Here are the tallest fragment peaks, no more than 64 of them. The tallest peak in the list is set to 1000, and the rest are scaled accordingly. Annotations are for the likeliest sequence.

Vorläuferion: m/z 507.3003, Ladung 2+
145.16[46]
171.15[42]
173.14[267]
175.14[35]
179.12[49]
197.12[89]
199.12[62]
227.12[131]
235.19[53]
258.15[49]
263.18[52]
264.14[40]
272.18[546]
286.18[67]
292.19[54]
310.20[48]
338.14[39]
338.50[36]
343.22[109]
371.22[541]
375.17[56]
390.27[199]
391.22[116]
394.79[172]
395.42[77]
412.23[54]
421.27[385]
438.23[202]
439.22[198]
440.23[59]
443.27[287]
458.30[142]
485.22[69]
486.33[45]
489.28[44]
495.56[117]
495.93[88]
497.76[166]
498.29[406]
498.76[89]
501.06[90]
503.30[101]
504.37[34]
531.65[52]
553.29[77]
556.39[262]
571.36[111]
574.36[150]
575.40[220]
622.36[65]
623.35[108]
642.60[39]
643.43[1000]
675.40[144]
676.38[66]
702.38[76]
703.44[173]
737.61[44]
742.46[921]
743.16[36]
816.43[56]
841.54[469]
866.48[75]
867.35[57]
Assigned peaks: 643.43 is y7, 742.46 is y8, 272.18 is b3, 371.22 is b4, 841.54 is y9, 498.29 is parent-H2O++, 421.27 is y9++, 443.27 is y5, 173.14 is b2, 556.39 is y6, 458.30 is b5, 571.36 is b6, 343.22 is a4, 553.29 is b6-H2O, 258.15 is y3-NH3, 145.16 is a2
Proposed sequence: TAVVSLPAGAK - confident
Mods: none; Explained intensity: 58%; Bonds covered: 5 of 10; Residues whose order the peaks leave open: T1-A2, P7-K11

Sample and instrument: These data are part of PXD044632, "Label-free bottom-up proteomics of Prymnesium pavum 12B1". Taxon: Prymnesium parvum. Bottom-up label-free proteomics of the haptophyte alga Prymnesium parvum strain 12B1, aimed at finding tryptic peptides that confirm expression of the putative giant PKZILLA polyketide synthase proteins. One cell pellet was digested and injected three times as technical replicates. enzyme=trypsin. Spectra were recorded on Orbitrap Fusion using CID fragmentation. MS2 resolution: low (0.5 m/z tolerance).